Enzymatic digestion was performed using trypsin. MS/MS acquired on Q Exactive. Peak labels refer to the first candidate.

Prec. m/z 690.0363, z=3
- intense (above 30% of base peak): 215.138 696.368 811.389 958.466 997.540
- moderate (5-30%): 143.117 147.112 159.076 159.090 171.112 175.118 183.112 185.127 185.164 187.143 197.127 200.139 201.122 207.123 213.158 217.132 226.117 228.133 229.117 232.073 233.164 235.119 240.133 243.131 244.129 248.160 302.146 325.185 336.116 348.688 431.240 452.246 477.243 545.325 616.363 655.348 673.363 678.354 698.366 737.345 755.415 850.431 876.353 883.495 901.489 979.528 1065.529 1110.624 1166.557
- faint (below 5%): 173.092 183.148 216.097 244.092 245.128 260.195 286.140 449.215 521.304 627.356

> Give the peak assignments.
| m/z | ion |
|---|---|
| 143.117 | int GI-CO |
| 147.112 | y1 |
| 171.112 | int GI |
| 197.127 | int PV |
| 200.139 | a3 |
| 207.123 | int PH-CO |
| 215.138 | int LE-CO |
| 217.132 | int PF-CO |
| 228.133 | b3 |
| 235.119 | int PH |
| 243.131 | int LE |
| 245.128 | int PF |
| 248.160 | y2 |
| 302.146 | int PFG |
| 325.185 | b4 |
| 348.688 | y6++ |
| 431.240 | int PHPV |
| 449.215 | int PFGF |
| 452.246 | y4 |
| 678.354 | y6-H2O |
| 696.368 | y6 |
| 755.415 | b8 |
| 811.389 | y7 |
| 958.466 | y8 |
| 979.528 | b10-H2O |
| 997.540 | b10 |
| 1110.624 | b11 |

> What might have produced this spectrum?
GGIPHPVPLELFDPFGFTK
How sure: near certain
Also possible: -

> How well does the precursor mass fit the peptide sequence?
Referenced to the computed m/z of 690.0349, the error is +2.0 ppm.

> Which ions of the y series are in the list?
y1, y2, y4, y6, y7 and y8.

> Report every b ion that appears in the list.
b3, b4, b8, b10 and b11.